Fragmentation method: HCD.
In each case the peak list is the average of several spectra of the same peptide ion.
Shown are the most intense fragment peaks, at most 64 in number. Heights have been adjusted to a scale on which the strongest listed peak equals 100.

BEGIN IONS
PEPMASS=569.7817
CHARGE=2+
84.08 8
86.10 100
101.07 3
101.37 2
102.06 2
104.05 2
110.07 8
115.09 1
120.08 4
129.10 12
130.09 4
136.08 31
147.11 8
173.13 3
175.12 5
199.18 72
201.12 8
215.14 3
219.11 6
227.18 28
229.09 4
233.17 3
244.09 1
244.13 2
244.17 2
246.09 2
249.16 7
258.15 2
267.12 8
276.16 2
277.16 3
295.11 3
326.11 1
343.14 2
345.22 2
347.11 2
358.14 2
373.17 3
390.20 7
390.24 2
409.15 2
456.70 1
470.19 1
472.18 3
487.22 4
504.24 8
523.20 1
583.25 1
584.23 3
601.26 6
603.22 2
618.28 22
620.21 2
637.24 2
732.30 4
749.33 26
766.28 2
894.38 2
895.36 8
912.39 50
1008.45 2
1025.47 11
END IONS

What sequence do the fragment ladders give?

Precursor (2+) at m/z 569.7817: neutral mass 1137.549 Da.

y series (read from the C-terminus; start 19.018, water plus a proton):
y1 147.11: +128.09 = K
y2 276.16: +129.05 = E
y3 390.20: +114.04 = N
y4 504.24: +114.04 = N
y5 618.28: +114.04 = N
y6 749.33: +131.05 = M
y7 912.39: +163.06 = Y
y8 1025.47: +113.08 = L/I
Remaining mass between the last y ion and MH+: 113.09 = L/I

Stepping through the b ions from the N-terminus, beginning from a proton (1.007):
b2 227.18: +226.17 = a mass that would fit L/I + L/I
b3 390.24: +163.06 = Y

Match: ILYMNNNEK, calculated mass 1137.549 Da. The mass differences alone cannot distinguish L from I.

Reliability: 99%
Explained peaks:
- 84.08: imm. K-NH3
- 86.10: imm. L/I
- 102.06: imm. E
- 104.05: imm. M
- 129.10: y1-H2O
- 130.09: y1-NH3
- 136.08: imm. Y
- 147.11: y1
- 199.18: a2
- 227.18: b2
- 229.09: int(NN)
- 244.09: int(NE)
- 246.09: int(MN)
- 249.16: int(LY-CO)
- 258.15: y2-H2O
- 267.12: int(YM-CO)
- 276.16: y2
- 277.16: int(LY)
- 295.11: int(YM)
- 343.14: int(NNN)
- 358.14: int(NNE)
- 373.17: y3-NH3
- 390.20: y3
- 390.24: b3
- 409.15: int(YMN)
- 456.70: y7²⁺
- 472.18: int(NNNE)
- 487.22: y4-NH3
- 504.24: y4
- 523.20: int(YMNN)
- 601.26: y5-NH3
- 618.28: y5
- 732.30: y6-NH3
- 749.33: y6
- 894.38: y7-H2O
- 895.36: y7-NH3
- 912.39: y7
- 1008.45: y8-NH3
- 1025.47: y8